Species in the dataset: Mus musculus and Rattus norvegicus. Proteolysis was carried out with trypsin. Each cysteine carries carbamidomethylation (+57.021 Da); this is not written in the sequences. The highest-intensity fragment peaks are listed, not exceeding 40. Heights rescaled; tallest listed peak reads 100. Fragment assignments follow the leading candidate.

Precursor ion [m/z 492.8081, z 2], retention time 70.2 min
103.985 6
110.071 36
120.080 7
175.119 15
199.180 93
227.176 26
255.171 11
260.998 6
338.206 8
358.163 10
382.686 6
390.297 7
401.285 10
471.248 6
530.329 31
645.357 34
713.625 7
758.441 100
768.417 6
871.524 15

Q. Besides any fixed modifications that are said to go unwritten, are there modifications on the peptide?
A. No modifications to list.

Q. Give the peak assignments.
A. y1 +R (175.119); y3 +LL (401.285); y4 +E (530.329); y5 +D (645.357); y6 +I (758.441); y7 +I (871.524); b2 +II (227.176); a2 (199.180); int. IDE (358.163); int. IIDE (471.248)

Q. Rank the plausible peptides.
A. IIIDELLR
Estimated probability: 0.99
Not ruled out: -